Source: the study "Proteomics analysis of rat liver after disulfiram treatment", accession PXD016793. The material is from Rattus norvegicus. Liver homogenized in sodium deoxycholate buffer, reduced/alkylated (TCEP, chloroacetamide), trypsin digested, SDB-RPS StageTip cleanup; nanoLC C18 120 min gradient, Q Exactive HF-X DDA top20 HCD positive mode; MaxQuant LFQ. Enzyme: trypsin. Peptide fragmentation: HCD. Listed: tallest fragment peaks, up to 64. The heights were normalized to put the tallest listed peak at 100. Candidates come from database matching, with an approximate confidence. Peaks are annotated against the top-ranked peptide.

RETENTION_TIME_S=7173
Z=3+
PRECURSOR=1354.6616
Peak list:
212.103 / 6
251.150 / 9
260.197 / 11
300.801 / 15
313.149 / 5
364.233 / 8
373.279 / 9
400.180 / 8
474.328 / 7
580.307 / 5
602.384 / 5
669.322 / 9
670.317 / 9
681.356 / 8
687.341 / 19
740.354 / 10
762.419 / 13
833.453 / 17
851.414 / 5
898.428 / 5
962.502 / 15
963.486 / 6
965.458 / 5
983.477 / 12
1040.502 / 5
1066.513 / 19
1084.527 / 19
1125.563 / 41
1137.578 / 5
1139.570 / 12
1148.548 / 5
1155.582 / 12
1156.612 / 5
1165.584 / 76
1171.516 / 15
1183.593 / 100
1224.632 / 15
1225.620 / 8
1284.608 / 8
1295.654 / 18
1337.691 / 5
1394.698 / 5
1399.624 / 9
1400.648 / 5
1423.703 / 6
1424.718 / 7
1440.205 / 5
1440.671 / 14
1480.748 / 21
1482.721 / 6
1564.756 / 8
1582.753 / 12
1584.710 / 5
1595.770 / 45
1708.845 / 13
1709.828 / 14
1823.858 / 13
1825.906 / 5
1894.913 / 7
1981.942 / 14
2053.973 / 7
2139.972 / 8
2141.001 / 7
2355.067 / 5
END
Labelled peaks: 260.197 [y(2) +LK], 373.279 [y(3) +I], 474.328 [y(4) +T], 602.384 [y(5) +Q], 762.419 [y(6) +C[+57.0215]], 833.453 [y(7) +A], 962.502 [y(8) +E], 1125.563 [y(9) +Y], 1224.632 [y(10) +V], 1295.654 [y(11) +A], 1423.703 [y(12) +Q], 1480.748 [y(13) +G], 1595.770 [y(14) +N[+0.9840]], 1708.845 [y(15) +L], 1823.858 [y(16) +D], 1894.913 [y(17) +A], 1981.942 [y(18) +S], 1440.205 [y(28)++], 251.150 [b(2) +IH], 364.233 [b(3) +I], 580.307 [b(5) +SE], 681.356 [b(6) +T], 983.477 [b(9) +STN], 1084.527 [b(10) +T], 1183.593 [b(11) +V], 1394.698 [b(13) +PN], 1582.753 [b(15) +TS], 851.414 [b(8)-H2O], 965.458 [b(9)-H2O], 1066.513 [b(10)-H2O], 1165.584 [b(11)-H2O], 1564.756 [b(15)-H2O], 212.103 [int(PN)], 313.149 [int(PNT)], 400.180 [int(PNTS)], 1424.718 [y(12) M+1]
Potential peptides:
* IHISETSTNTVPNTSPTAASASADLN[+0.9840]GQAVYEAC[+57.0215]QTILK | almost certain, 99%
Modified residues: deamidation on N26 and carbamidomethylation on C34
Intensity explained: 71%
Bonds covered: 26 of 38
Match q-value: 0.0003
Protein: Xanthine dehydrogenase/oxidase (Xdh, A6H9Z6)
Observed mass: 4060.963 Da
Order not fixed by the main ion series: I1-H2, S4-E5, S7-N9, P12-N13, T14-S15, P16-A21, L38-K39